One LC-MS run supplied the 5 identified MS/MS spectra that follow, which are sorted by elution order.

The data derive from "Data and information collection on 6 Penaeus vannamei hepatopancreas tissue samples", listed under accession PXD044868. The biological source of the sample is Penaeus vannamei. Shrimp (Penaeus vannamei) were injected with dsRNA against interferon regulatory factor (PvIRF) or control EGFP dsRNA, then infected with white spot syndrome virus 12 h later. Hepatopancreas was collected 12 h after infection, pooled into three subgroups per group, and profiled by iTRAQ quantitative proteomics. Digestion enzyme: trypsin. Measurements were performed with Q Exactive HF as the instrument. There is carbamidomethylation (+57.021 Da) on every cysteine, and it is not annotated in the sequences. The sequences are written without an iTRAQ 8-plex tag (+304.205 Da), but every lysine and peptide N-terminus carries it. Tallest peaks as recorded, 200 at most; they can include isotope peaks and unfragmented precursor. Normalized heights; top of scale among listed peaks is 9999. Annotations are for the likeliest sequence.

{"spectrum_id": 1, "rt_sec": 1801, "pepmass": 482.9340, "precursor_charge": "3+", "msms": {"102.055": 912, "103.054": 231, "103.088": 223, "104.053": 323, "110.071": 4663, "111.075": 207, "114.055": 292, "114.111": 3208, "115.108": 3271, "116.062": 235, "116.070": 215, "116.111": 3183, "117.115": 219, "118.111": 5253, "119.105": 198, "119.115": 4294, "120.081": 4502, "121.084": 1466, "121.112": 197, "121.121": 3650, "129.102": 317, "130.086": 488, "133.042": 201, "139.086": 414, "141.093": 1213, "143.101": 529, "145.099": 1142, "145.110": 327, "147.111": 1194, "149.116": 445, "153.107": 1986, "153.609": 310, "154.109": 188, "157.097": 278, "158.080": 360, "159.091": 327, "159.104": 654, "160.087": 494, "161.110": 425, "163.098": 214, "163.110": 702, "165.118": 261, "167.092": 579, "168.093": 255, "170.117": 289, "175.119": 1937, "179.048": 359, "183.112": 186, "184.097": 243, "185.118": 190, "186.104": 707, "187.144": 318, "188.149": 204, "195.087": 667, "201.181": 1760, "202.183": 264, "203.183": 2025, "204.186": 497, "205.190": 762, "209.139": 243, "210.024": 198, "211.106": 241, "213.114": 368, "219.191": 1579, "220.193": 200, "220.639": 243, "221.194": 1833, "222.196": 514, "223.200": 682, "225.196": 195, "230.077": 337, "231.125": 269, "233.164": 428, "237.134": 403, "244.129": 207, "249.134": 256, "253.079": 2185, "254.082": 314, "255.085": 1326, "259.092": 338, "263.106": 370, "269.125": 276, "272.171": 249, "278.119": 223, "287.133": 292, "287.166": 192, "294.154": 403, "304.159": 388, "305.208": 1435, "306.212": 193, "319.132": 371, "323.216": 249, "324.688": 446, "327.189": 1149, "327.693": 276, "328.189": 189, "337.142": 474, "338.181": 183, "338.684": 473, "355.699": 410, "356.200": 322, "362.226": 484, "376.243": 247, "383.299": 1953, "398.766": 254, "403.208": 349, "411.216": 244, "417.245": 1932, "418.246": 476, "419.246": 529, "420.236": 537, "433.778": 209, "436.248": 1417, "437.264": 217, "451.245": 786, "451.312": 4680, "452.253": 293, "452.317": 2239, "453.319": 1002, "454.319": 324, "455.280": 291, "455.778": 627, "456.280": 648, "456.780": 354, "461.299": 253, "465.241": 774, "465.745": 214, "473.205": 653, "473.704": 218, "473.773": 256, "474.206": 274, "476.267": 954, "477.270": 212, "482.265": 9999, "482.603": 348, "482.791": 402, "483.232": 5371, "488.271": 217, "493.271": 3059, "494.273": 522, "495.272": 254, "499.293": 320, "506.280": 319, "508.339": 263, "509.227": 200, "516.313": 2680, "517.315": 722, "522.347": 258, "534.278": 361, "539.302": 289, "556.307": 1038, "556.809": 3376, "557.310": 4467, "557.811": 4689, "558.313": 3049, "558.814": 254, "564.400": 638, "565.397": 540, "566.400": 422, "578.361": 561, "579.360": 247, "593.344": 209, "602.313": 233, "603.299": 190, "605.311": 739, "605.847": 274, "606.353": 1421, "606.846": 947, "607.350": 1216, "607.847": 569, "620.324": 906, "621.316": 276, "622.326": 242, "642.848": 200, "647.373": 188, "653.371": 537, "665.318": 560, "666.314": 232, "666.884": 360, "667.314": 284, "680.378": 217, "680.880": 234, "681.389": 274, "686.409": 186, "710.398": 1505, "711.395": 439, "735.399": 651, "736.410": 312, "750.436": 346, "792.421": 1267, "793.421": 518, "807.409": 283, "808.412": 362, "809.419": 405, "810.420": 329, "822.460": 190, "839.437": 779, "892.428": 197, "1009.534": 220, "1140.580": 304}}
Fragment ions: 175.119 -> y1 +R; 304.159 -> y2 +E; 417.245 -> y3 +I; 516.313 -> y4 +V; 653.371 -> y5 +H; 327.189 -> y5++; 710.398 -> y6 +G; 355.699 -> y6++; 839.437 -> y7 +E; 1009.534 -> y9 +GL; 436.248 -> b1 +M; 493.271 -> b2 +G; 606.353 -> b3 +L; 735.399 -> b4 +E; 792.421 -> b5 +G; 465.241 -> b6++ +H; 287.133 -> y2-NH3; 499.293 -> y4-NH3; 411.216 -> y7-H2O++; 578.361 -> a3; 476.267 -> parent-H2O+++; 482.265 -> parent+++; 294.154 -> internal GHV; 102.055 -> E immonium; 104.053 -> M immonium; 110.071 -> H immonium; 114.111 -> tag reporter; 115.108 -> tag reporter; 116.111 -> tag reporter; 117.115 -> tag reporter; 118.111 -> tag reporter; 119.105 -> tag reporter; 119.115 -> tag reporter; 121.112 -> tag reporter; 121.121 -> tag reporter; 111.075 -> H immonium isotope; 327.693 -> y5++ isotope; 356.200 -> y6++ isotope; 418.246 -> y3 isotope; 465.745 -> b6++ isotope; 482.603 -> parent+++ isotope; 494.273 -> b2 isotope; 495.272 -> b2 2nd isotope; 517.315 -> y4 isotope; 579.360 -> a3 isotope; 711.395 -> y6 isotope; 793.421 -> b5 isotope
ID: MGLEGHVIER isolated at M+2
Match confidence: confident, 99%
Elemental formula: C55[13C]7H105N18[15N]O18S; Theoretical neutral mass: 1443.7811 Da

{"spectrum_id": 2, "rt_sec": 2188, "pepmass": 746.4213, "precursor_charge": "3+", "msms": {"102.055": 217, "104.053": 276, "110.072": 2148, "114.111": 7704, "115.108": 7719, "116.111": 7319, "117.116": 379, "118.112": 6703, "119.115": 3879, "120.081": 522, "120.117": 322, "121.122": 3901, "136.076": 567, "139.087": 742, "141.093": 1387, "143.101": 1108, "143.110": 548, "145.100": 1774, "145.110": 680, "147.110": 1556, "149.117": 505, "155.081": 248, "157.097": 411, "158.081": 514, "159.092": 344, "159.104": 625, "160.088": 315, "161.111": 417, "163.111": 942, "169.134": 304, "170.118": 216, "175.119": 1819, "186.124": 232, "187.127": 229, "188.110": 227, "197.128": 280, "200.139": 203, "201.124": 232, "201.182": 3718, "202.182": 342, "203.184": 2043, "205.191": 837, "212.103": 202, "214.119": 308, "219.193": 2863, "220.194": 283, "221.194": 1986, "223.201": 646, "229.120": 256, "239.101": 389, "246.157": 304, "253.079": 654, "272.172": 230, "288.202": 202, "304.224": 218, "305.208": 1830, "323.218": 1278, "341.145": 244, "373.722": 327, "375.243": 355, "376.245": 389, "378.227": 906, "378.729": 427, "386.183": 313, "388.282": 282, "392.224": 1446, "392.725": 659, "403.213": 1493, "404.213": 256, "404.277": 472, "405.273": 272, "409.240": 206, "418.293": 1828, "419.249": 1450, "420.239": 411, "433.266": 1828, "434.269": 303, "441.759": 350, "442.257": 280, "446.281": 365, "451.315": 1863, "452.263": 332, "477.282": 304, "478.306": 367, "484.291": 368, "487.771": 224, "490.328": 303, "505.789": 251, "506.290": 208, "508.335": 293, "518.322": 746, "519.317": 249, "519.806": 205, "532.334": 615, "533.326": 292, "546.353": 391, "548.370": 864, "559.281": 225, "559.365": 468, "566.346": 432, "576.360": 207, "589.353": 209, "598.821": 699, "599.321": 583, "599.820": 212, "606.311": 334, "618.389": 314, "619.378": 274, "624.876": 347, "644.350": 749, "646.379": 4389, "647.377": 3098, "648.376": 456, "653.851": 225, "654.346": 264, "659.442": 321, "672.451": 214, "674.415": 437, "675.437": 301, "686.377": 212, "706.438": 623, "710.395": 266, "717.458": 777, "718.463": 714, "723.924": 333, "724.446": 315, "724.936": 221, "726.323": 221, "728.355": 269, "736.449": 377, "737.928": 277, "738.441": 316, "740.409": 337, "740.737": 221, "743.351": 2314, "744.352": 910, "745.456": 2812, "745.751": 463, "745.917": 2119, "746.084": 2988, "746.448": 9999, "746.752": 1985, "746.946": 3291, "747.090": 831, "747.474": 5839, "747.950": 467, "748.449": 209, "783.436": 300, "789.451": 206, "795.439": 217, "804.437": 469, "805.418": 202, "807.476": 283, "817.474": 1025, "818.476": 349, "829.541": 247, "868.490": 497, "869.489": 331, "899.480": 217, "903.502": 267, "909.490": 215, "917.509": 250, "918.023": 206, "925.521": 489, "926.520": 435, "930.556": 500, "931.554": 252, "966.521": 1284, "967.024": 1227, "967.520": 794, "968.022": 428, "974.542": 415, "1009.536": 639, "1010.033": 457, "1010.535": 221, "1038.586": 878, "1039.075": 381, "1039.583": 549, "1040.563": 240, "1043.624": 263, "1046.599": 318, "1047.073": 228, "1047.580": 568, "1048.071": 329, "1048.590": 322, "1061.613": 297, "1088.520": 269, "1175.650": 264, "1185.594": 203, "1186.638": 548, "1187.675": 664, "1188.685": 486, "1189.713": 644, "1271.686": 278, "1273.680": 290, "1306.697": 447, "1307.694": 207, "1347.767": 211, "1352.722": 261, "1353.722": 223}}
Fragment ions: 175.119 -> y1 +R; 403.213 -> y3 +PM; 743.351 -> y6 +PNE; 1175.650 -> y7 +K; 1306.697 -> y8 +M; 653.851 -> y8++; 710.395 -> y9++ +I; 795.439 -> y11++ +VA; 518.322 -> b2 +NV; 817.474 -> b5 +EVA; 930.556 -> b6 +I; 386.183 -> y3-NH3; 726.323 -> y6-NH3; 738.441 -> b8-H2O++; 490.328 -> a2; 619.378 -> a3; 740.409 -> parent-NH3+++; 746.084 -> parent+++; 102.055 -> E immonium; 104.053 -> M immonium; 114.111 -> tag reporter; 115.108 -> tag reporter; 116.111 -> tag reporter; 117.116 -> tag reporter; 118.112 -> tag reporter; 119.115 -> tag reporter; 120.117 -> tag reporter; 121.122 -> tag reporter; 404.213 -> y3 isotope; 740.737 -> parent-NH3+++ isotope; 744.352 -> y6 isotope; 818.476 -> b5 isotope; 931.554 -> b6 isotope; 1307.694 -> y8 isotope
ID: NVEVAIMKPNEPMR isolated at M+1
Match confidence: fairly confident, 85%
Competing matches: anything else (doubtful, 15%)
Elemental formula: C83[13C]14H166N26[15N]2O27S2; Theoretical neutral mass: 2235.2329 Da

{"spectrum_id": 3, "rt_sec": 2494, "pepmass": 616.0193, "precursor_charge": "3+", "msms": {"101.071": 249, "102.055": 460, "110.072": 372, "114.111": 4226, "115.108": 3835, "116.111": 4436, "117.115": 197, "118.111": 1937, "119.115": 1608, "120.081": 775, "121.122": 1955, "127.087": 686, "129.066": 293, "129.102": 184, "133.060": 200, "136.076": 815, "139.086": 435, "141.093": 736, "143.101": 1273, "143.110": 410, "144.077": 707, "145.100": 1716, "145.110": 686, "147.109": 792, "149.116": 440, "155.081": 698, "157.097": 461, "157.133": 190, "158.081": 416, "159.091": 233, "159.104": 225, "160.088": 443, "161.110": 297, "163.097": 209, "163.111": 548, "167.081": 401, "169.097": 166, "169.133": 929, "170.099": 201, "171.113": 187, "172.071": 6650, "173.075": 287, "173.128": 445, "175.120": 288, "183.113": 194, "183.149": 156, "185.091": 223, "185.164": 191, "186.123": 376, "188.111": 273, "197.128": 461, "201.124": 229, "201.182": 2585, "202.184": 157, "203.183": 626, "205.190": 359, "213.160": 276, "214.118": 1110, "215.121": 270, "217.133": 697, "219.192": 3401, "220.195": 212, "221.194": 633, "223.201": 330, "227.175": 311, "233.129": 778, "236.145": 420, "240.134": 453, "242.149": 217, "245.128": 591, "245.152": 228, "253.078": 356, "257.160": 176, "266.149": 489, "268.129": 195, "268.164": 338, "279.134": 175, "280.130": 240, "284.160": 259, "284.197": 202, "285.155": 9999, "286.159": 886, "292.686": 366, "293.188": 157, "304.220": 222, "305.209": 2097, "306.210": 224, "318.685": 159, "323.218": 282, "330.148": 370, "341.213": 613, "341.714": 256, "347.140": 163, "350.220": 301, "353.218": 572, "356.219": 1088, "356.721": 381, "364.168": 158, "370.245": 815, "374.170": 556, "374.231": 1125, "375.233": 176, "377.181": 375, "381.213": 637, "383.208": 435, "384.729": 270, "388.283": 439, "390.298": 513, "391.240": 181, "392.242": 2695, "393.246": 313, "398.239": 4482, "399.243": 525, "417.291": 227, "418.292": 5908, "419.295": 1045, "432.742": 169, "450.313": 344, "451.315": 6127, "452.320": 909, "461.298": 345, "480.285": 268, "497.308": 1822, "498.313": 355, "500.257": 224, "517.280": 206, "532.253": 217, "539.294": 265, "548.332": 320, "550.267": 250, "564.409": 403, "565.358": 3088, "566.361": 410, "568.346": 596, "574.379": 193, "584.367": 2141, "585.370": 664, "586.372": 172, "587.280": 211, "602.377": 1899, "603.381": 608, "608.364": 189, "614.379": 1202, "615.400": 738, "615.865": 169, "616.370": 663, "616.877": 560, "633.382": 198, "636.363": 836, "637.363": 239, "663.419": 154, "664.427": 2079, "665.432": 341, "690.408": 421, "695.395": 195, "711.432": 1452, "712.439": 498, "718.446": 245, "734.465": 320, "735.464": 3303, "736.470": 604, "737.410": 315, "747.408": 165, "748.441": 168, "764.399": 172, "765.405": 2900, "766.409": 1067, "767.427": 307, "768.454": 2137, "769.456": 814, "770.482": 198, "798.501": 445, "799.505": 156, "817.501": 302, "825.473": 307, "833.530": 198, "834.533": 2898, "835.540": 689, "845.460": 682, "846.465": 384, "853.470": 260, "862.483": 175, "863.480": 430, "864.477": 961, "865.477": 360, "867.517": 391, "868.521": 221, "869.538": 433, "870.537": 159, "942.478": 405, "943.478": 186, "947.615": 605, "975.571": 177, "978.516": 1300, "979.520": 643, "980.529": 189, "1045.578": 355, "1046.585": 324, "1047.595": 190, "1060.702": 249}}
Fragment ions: 451.315 -> y1 +K; 614.379 -> y2 +Y; 711.432 -> y3 +P; 356.219 -> y3++; 768.454 -> y4 +G; 384.729 -> y4++; 867.517 -> y5 +V; 392.242 -> b1 +S; 636.363 -> b3 +PF; 765.405 -> b4 +E; 864.477 -> b5 +V; 978.516 -> b6 +N; 461.298 -> a2; 608.364 -> a3; 737.410 -> a4; 374.170 -> internal PFE; 587.280 -> internal PFEVN; 102.055 -> E immonium; 136.076 -> Y immonium; 305.209 -> whole tag; 114.111 -> tag reporter; 115.108 -> tag reporter; 116.111 -> tag reporter; 117.115 -> tag reporter; 118.111 -> tag reporter; 119.115 -> tag reporter; 121.122 -> tag reporter; 306.210 -> whole tag isotope; 356.721 -> y3++ isotope; 393.246 -> b1 isotope; 452.320 -> y1 isotope; 637.363 -> b3 isotope; 712.439 -> y3 isotope; 766.409 -> b4 isotope; 769.456 -> y4 isotope; 865.477 -> b5 isotope; 868.521 -> y5 isotope; 979.520 -> b6 isotope; 980.529 -> b6 2nd isotope
ID: SPFEVNVGPYK isolated at M+1
Match confidence: confident, 99%
Elemental formula: C72[13C]14H133N19[15N]2O23; Theoretical neutral mass: 1844.0294 Da

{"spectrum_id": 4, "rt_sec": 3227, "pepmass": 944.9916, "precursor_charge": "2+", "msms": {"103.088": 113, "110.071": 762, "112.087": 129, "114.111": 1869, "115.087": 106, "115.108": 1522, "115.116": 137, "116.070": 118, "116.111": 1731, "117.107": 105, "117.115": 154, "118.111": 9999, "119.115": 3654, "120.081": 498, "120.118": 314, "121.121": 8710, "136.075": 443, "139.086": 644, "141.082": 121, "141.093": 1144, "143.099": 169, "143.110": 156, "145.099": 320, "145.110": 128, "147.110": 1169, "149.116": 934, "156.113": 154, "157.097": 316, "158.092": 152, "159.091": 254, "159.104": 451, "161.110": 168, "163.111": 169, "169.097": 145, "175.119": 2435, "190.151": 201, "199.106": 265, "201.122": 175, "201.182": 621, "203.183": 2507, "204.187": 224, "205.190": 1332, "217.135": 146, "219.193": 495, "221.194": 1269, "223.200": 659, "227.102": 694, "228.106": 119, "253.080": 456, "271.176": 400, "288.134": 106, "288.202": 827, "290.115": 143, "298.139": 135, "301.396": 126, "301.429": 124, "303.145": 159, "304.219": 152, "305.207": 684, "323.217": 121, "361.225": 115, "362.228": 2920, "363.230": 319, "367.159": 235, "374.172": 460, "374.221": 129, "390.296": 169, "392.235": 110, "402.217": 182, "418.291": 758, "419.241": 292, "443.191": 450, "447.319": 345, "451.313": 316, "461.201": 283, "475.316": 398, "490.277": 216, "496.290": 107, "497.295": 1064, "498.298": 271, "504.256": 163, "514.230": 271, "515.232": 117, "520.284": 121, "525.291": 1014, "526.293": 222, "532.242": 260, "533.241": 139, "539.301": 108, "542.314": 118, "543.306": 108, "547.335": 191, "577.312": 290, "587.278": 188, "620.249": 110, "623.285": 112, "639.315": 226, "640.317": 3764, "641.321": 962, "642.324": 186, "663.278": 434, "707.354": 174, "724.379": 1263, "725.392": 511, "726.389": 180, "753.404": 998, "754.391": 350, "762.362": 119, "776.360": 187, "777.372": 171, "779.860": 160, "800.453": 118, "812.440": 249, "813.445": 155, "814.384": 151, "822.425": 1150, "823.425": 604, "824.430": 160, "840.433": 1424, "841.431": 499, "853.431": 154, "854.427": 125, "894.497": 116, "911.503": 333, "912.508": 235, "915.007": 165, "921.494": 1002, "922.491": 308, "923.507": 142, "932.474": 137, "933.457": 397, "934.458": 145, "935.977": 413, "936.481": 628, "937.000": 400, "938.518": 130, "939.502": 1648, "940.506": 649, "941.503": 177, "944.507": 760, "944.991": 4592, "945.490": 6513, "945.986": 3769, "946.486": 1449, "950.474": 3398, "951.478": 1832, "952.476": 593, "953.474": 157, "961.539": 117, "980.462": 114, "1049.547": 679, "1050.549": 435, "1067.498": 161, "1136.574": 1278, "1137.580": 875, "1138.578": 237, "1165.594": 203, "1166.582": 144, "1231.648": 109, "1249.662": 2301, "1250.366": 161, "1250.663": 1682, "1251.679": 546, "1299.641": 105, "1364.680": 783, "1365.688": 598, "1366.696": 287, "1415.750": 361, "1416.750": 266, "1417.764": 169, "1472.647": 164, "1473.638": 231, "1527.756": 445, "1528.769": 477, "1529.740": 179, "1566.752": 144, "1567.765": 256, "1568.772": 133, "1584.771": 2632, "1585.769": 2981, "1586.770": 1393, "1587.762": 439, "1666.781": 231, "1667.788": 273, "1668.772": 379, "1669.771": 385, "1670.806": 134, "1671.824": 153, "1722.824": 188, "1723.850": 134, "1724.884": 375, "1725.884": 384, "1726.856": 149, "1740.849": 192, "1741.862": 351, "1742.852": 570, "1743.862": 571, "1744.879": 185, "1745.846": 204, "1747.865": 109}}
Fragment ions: 175.119 -> y1 +R; 288.202 -> y2 +I; 419.241 -> y3 +M; 490.277 -> y4 +A; 577.312 -> y5 +S; 724.379 -> y6 +F; 853.431 -> y7 +E; 950.474 -> y8 +P; 1049.547 -> y9 +V; 1136.574 -> y10 +S; 1249.662 -> y11 +L; 1364.680 -> y12 +D; 1527.756 -> y13 +Y; 362.228 -> b1 +G; 525.291 -> b2 +Y; 640.317 -> b3 +D; 753.404 -> b4 +L; 840.433 -> b5 +S; 939.502 -> b6 +V; 1165.594 -> b8 +PE; 158.092 -> y1-NH3; 271.176 -> y2-NH3; 402.217 -> y3-NH3; 707.354 -> y6-NH3; 932.474 -> y8-H2O; 933.457 -> y8-NH3; 1231.648 -> y11-H2O; 822.425 -> b5-H2O; 921.494 -> b6-H2O; 497.295 -> a2; 812.440 -> a5; 935.977 -> parent-H2O++; 936.481 -> parent-NH3++; 944.991 -> parent++; 199.106 -> internal PE-CO; 201.122 -> internal LS; 227.102 -> internal PE; 290.115 -> internal SAM; 374.172 -> internal PEF; 461.201 -> internal PEFS; 663.278 -> internal PEFSAM; 112.087 -> R-NH3 immonium; 136.075 -> Y immonium; 114.111 -> tag reporter; 115.108 -> tag reporter; 115.116 -> tag reporter; 116.111 -> tag reporter; 117.107 -> tag reporter; 117.115 -> tag reporter; 118.111 -> tag reporter; 119.115 -> tag reporter; 120.118 -> tag reporter; 121.121 -> tag reporter; 228.106 -> internal PE isotope; 363.230 -> b1 isotope; 498.298 -> a2 isotope; 526.293 -> b2 isotope; 641.321 -> b3 isotope; 642.324 -> b3 2nd isotope; 813.445 -> a5 isotope; 823.425 -> b5-H2O isotope; 824.430 -> b5-H2O 2nd isotope; 841.431 -> b5 isotope; 854.427 -> y7 isotope; 922.491 -> b6-H2O isotope; 934.458 -> y8-NH3 isotope; 940.506 -> b6 isotope; 941.503 -> b6 2nd isotope; 945.490 -> parent++ isotope; 945.986 -> parent++ 2nd isotope; 946.486 -> parent++ 3rd isotope; 951.478 -> y8 isotope; 952.476 -> y8 2nd isotope; 953.474 -> y8 3rd isotope; 1050.549 -> y9 isotope; 1137.580 -> y10 isotope; 1138.578 -> y10 2nd isotope; 1250.663 -> y11 isotope; 1365.688 -> y12 isotope; 1366.696 -> y12 2nd isotope; 1528.769 -> y13 isotope
ID: GYDLSVPEFSAMIR
Match confidence: confident, 99%
Elemental formula: C78[13C]7H133N20[15N]O25S; Theoretical neutral mass: 1887.9707 Da

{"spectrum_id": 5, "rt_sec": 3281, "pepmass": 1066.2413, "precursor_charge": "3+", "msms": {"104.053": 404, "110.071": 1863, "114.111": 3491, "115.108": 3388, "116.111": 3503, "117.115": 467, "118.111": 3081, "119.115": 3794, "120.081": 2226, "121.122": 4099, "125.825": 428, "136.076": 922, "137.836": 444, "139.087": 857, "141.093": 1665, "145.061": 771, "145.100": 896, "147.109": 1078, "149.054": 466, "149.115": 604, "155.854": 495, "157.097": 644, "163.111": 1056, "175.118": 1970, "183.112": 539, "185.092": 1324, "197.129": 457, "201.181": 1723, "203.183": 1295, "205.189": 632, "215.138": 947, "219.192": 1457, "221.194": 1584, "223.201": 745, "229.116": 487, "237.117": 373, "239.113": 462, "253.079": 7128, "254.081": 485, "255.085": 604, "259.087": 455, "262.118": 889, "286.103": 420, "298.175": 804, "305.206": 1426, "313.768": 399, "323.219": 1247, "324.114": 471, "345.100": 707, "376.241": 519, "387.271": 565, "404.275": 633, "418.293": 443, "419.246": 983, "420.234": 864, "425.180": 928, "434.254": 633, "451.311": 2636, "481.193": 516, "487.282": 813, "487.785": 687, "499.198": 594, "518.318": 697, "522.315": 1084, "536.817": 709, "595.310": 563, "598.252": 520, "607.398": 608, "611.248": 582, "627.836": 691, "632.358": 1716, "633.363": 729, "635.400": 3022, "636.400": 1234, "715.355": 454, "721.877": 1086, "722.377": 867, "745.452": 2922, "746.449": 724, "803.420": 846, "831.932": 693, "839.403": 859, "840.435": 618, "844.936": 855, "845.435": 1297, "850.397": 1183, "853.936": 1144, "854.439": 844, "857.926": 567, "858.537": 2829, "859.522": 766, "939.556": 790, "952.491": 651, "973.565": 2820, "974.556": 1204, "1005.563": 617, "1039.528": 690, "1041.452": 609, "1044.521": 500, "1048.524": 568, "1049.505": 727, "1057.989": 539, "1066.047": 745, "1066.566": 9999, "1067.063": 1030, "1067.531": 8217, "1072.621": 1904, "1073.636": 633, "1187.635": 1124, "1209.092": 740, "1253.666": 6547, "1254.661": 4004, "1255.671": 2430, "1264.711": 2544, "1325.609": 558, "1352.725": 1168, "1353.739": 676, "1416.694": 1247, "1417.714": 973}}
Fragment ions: 175.118 -> y1 +R; 522.315 -> y4 +PHL; 635.400 -> y5 +L; 1253.666 -> y11; 1352.725 -> y12 +V; 518.318 -> b2 +NV; 632.358 -> b3 +N; 745.452 -> b4 +I; 858.537 -> b5 +I; 973.565 -> b6 +D; 1072.621 -> b7 +V; 1187.635 -> b8 +D; 110.071 -> H immonium; 114.111 -> tag reporter; 115.108 -> tag reporter; 116.111 -> tag reporter; 117.115 -> tag reporter; 118.111 -> tag reporter; 119.115 -> tag reporter; 121.122 -> tag reporter; 633.363 -> b3 isotope; 636.400 -> y5 isotope; 746.449 -> b4 isotope; 1254.661 -> y11 isotope; 1255.671 -> y11 2nd isotope; 1353.739 -> y12 isotope
ID: NVNIIDVDGN(deam)GITTIVPGTFTDLPHLR
Match confidence: fairly confident, 85%
Competing matches: NVNIIDVDGNGITTIVPGTFTDLPHLR isolated at M+1 (doubtful, 5%)
A deamidated peptide is hard to tell from a heavier isotope of the unmodified one.
Elemental formula: C135[13C]7H230N37[15N]O45; Theoretical neutral mass: 3195.7082 Da